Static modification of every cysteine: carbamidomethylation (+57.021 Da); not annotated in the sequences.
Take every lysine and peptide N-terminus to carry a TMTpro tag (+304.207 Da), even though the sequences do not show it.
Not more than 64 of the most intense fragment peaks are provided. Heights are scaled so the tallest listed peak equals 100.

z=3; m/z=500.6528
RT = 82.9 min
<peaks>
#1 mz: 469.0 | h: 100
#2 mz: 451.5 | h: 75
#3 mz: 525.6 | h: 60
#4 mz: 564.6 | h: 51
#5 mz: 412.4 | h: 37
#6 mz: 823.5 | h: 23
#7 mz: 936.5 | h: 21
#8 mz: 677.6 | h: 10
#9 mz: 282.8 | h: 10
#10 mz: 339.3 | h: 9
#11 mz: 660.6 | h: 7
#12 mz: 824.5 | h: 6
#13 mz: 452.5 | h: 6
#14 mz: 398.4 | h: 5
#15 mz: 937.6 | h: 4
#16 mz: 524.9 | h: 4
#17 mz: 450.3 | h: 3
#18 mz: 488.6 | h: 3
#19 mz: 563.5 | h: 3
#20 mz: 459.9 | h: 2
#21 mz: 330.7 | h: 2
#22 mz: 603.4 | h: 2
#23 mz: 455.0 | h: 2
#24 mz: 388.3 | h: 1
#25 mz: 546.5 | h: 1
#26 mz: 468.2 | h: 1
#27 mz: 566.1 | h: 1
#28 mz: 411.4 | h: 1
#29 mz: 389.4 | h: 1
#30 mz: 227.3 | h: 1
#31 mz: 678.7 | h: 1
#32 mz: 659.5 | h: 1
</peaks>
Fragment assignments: 451.5 (y1+ +K), 564.6 (y2+ +L), 282.8 (y2++), 677.6 (y3+ +I), 339.3 (y3++), 524.9 (y7++), 823.5 (b5+), 412.4 (b5++), 936.5 (b6+ +I), 660.6 (y3-NH3+), 678.7 (y3+ isotope), 824.5 (b5+ isotope), 937.6 (b6+ isotope)
Leading candidate: FINSGILK
Confidence: 85%
Runners-up: RAQYLIK - 10%
More than one peptide fits the precursor and some of the fragments.
Mods: only the fixed ones
Formula: C58[13C]14H120N12[15N]4O17
Mass error: -0.2 ppm
Explained intensity: 57%
Bond coverage: 4 of 7
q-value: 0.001
From protein: Lymphocyte antigen 6H (Ly6h, Q9WUC3)
Location: 91-98
Peptide ends: one end was not made by the enzyme
Order not shown by the fragments: I2-G5

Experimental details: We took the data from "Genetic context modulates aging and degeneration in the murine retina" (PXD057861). The sample derives from Mus musculus. Conditions of this sample: material: retina; mixed conditions: nine mouse strains at 4, 12 and 18 months, both sexes, plus pooled carrier channel. The protein sample was treated with trypsin for digestion. Mass spectrometer Orbitrap Eclipse, fragmentation CID. The fragment scans are low resolution (about ±0.5 m/z).